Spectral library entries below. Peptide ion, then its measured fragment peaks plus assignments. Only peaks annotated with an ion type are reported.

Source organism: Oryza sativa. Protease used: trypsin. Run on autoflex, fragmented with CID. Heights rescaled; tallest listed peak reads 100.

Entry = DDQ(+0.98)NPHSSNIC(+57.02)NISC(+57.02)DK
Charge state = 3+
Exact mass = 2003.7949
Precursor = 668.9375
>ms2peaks
203.064 <5> = a2
231.062 <5> = b2
262.144 <5> = y2
360.102 <8> = b3
422.167 <6> = y3
448.682 <5> = y7(2+)
474.143 <7> = b4
505.222 <9> = y8(2+)
509.201 <47> = y4
622.282 <30> = y5
635.249 <25> = b11(2+)
663.254 <6> = precursor-17(3+)
719.303 <5> = y6-17
736.326 <100> = y6
879.338 <5> = y7-17
879.373 <14> = y15-17(2+)
896.356 <69> = y7
978.342 <14> = b9-18
996.371 <56> = b9
1109.443 <87> = b10
1252.461 <10> = b11-17
1365.507 <15> = b12-18
1383.517 <12> = b12
1479.581 <5> = b13-17
1531.669 <39> = y13
1628.675 <13> = y14-17
1645.703 <27> = y14
1774.746 <35> = y15
2004.803 <75> = precursor
How sure: 90%
Next best: DDQN(+0.98)PHSSNIC(+57.02)NISC(+57.02)DK, 5%